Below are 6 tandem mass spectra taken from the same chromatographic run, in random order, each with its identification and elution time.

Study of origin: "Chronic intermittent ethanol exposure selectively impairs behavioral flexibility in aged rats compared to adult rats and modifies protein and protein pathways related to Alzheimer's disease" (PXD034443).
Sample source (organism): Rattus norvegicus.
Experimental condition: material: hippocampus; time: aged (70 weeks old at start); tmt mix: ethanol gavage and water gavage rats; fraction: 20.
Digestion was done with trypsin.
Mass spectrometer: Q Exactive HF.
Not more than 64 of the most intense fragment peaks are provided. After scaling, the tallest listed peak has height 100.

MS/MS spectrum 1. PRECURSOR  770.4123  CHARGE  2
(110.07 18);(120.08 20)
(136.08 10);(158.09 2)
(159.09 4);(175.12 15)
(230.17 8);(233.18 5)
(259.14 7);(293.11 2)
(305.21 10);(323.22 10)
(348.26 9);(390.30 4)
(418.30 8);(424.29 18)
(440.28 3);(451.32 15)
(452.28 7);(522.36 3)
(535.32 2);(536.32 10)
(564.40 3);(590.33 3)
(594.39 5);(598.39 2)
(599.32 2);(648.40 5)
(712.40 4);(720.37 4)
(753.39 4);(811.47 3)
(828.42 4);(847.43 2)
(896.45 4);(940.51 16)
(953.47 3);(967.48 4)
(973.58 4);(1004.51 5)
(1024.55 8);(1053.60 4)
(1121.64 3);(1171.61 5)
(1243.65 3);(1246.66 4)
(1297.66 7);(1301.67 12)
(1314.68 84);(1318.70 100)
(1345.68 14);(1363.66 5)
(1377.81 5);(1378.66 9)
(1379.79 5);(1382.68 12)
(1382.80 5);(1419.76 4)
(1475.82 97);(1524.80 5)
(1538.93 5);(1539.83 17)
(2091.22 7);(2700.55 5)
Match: (+304.21)-FM(+15.99)IYELFTR
Posterior probability: 99%
Ions assigned: 120.08 [immonium F]; 424.29 [a1]; 1539.83 [precursor]; 940.51 [b5-CH4SO]; 175.12 [y1]; 536.32 [y4]; 136.08 [immonium Y]; 305.21 [cleaved tag]; 1024.55 [y8-CH4SO]; 452.28 [b1]; 259.14 [y2-NH3]; 1004.51 [b5]; 648.40 [b3-CH4SO]; 1053.60 [b6-CH4SO]; 1246.66 [b7-H2O]; 828.42 [y6]; 712.40 [b3]; 811.47 [b4-CH4SO]; 158.09 [y1-NH3]; 535.32 [b2-CH4SO]; 599.32 [b2]
RT: 92.7 min

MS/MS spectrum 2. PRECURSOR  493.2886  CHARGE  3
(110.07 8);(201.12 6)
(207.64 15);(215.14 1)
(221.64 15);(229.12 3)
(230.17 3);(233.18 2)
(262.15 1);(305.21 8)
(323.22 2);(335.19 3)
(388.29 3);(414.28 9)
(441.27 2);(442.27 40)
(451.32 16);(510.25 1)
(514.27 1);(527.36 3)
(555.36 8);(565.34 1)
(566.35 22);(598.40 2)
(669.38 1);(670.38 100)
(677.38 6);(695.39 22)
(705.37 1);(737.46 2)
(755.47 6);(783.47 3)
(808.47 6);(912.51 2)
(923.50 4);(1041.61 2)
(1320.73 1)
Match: (+304.21)-HLDIEDK(+304.21)
Posterior probability: 99%
Ions assigned: 670.38 [b3]; 442.27 [b1]; 566.35 [y2]; 695.39 [y3]; 451.32 [y1]; 221.64 [b1 2+]; 414.28 [a1]; 110.07 [immonium H]; 555.36 [b2]; 305.21 [cleaved tag]; 677.38 [y3-H2O]; 201.12 [int LD-CO]; 755.47 [a4]; 808.47 [y4]; 923.50 [y5]; 783.47 [b4]; 527.36 [a2]; 229.12 [int LD]; 912.51 [b5]
RT: 41.4 min

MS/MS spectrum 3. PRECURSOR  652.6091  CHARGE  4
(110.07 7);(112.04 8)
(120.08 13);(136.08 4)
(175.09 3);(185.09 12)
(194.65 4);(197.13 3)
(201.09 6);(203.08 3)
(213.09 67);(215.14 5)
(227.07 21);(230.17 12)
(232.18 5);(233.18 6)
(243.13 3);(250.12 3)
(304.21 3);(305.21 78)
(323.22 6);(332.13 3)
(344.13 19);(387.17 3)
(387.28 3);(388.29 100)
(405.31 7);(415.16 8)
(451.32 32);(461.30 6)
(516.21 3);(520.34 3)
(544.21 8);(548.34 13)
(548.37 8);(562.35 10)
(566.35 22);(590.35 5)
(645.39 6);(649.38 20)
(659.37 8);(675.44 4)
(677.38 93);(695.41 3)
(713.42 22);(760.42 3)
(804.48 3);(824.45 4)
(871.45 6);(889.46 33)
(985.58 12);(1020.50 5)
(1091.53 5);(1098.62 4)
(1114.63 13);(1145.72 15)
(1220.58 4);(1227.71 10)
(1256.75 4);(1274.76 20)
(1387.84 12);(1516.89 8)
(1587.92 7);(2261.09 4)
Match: (+42.01)-SDK(+304.21)PDMAEIEK(+304.21)FDK(+304.21)
Posterior probability: 99%
Ions assigned: 677.38 [b3]; 305.21 [cleaved tag]; 213.09 [int PD]; 889.46 [b5]; 451.32 [y1]; 713.42 [y3]; 566.35 [y2]; 227.07 [b2-H2O]; 649.38 [a3]; 1274.76 [y5]; 344.13 [int PDM]; 1145.72 [y4]; 548.34 [y2-H2O]; 120.08 [immonium F]; 1387.84 [y6]; 185.09 [int PD-CO]; 562.35 [int EK(+304.21)]; 544.21 [int PDMAE]; 659.37 [b3-H2O]; 415.16 [int PDMA]; 1516.89 [y7]; 1587.92 [y8]; 871.45 [b5-H2O]; 645.39 [int DK(+304.21)P]; 201.09 [int AE]; 1020.50 [b6]; 215.14 [int EI-CO]; 1091.53 [b7]; 1220.58 [b8]; 1256.75 [y5-H2O]; 675.44 [int IEK(+304.21)]; 824.45 [int EK(+304.21)FD]; 332.13 [int MAE]; 760.42 [int DK(+304.21)PD]; 695.41 [y3-H2O]; 175.09 [int MA-CO]; 804.48 [int EIEK(+304.21)]; 203.08 [int MA]; 243.13 [int EI]
RT: 67.6 min

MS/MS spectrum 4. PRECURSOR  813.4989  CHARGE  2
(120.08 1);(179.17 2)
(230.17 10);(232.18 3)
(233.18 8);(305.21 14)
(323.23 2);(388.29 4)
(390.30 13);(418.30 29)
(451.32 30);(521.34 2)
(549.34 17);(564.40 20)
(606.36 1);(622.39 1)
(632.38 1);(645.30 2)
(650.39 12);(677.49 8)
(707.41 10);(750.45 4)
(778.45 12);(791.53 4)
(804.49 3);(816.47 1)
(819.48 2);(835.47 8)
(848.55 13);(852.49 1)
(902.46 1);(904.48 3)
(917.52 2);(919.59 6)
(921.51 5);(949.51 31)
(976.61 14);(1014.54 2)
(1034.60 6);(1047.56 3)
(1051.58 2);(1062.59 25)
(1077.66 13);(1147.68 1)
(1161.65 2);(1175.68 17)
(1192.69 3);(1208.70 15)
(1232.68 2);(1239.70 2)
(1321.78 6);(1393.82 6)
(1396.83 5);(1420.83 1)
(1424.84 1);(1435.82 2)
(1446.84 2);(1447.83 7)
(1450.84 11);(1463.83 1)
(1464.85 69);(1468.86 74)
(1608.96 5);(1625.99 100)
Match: (+304.21)-LMTGAGNILK(+304.21)
Posterior probability: 99%
Ions assigned: 1625.99 [precursor]; 949.51 [b7]; 451.32 [y1]; 418.30 [b1]; 1062.59 [b8]; 564.40 [y2]; 1175.68 [b9]; 549.34 [b2]; 1208.70 [y9]; 976.61 [y7]; 305.21 [cleaved tag]; 848.55 [y5]; 390.30 [a1]; 1077.66 [y8]; 650.39 [b3]; 778.45 [b5]; 707.41 [b4]; 835.47 [b6]; 677.49 [y3]; 1034.60 [a8]; 919.59 [y6]; 921.51 [a7]; 791.53 [y4]; 750.45 [a5]; 804.49 [precursor-H2O 2+]; 521.34 [a2]; 622.39 [a3]; 632.38 [b3-H2O]; 1147.68 [a9]
RT: 73.0 min

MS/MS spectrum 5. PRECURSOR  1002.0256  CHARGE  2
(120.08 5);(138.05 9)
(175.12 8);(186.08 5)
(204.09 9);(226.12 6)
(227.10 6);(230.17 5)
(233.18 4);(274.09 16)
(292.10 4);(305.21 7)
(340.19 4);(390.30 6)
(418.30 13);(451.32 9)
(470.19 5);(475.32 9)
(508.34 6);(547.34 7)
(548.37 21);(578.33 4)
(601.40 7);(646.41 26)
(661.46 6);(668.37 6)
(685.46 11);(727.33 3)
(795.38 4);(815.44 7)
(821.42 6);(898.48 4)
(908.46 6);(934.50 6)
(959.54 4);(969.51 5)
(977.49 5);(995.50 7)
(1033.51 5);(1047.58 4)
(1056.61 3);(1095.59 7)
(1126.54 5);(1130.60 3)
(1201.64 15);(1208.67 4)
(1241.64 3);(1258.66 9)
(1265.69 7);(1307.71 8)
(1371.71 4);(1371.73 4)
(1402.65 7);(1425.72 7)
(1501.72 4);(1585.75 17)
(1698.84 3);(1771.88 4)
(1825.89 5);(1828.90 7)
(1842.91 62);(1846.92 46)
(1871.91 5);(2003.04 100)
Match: (+304.21)-LC(+57.02)C(+57.02)GLSMFEVILTR
Posterior probability: 99%
Ions assigned: 2003.04 [precursor]; 1585.75 [y13]; 418.30 [b1]; 175.12 [y1]; 1425.72 [y12]; 995.50 [b6]; 305.21 [cleaved tag]; 601.40 [y5]; 1402.65 [b9]; 1265.69 [y11]; 1095.59 [y9]; 908.46 [b5]; 390.30 [a1]; 1126.54 [b7]; 120.08 [immonium F]; 977.49 [b6-H2O]; 795.38 [b4]; 1501.72 [b10]; 578.33 [b2]; 1208.67 [y10]
RT: 102.3 min

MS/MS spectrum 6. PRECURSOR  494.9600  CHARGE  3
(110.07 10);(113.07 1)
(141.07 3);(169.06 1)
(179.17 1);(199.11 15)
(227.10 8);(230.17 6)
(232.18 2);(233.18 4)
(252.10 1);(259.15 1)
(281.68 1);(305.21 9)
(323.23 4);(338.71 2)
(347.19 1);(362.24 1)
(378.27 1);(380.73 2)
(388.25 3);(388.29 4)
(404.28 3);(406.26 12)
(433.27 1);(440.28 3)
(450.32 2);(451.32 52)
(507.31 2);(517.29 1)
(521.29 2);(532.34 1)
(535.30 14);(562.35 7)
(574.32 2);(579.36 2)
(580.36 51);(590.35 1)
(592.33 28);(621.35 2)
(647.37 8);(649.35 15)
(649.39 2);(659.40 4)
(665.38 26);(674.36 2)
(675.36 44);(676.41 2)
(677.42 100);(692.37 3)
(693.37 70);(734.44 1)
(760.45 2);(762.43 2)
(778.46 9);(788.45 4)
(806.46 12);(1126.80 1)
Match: (+304.21)-TEGTLPEK(+304.21)
Posterior probability: 99%
Ions assigned: 677.42 [y3]; 693.37 [b4]; 451.32 [y1]; 580.36 [y2]; 675.36 [b4-H2O]; 592.33 [b3]; 665.38 [a4]; 199.11 [int PE-CO]; 535.30 [b2]; 406.26 [b1]; 806.46 [b5]; 778.46 [a5]; 305.21 [cleaved tag]; 227.10 [int PE]; 562.35 [y2-H2O]; 788.45 [b5-H2O]; 659.40 [y3-H2O]; 507.31 [a2]; 574.32 [b3-H2O]; 378.27 [a1]; 517.29 [b2-H2O]; 281.68 [y2-H2O 2+]
RT: 42.9 min